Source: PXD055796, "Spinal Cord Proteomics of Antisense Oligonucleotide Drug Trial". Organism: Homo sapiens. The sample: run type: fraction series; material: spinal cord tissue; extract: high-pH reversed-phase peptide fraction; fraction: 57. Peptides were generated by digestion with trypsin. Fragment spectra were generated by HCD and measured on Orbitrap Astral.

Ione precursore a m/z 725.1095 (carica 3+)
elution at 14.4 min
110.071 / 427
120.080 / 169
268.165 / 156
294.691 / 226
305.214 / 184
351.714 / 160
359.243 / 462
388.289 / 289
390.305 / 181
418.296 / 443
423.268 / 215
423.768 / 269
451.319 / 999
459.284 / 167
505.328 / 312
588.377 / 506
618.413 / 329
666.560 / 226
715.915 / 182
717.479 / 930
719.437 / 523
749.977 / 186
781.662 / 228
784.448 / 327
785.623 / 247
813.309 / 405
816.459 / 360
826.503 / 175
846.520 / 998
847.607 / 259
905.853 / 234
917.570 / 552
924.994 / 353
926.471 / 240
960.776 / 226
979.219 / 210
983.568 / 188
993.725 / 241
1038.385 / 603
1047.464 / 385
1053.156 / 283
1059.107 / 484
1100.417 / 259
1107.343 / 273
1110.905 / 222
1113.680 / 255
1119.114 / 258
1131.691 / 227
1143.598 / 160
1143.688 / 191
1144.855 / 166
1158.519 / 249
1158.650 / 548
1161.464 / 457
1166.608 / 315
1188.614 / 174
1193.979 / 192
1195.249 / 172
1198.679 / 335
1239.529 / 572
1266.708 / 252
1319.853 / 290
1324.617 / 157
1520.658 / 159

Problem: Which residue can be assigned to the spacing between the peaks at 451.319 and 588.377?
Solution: The observed gap, 137.058, agrees with the residue mass of histidine (H), 137.059.

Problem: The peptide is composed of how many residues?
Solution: 14 residues.

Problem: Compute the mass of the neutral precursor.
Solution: First m/z − 1.00728, then × 3: 2172.307 Da.

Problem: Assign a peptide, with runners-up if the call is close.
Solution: [TMTpro]-ISIVEALTLLNNHK[TMTpro]
Confidence in the match: 99%
Close rivals: n/a

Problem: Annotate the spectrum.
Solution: 110.071 [imm(H)]; 294.691 [y2++]; 305.214 [intact tag]; 351.714 [y3++]; 390.305 [a1]; 418.296 [b1]; 451.319 [y1]; 505.328 [b2]; 588.377 [y2]; 618.413 [b3]; 717.479 [b4]; 719.437 [precursor-NH3+++]; 816.459 [y4]; 846.520 [b5]; 917.570 [b6]; 1113.680 [b8-H2O]; 1131.691 [b8]; 1143.688 [y7]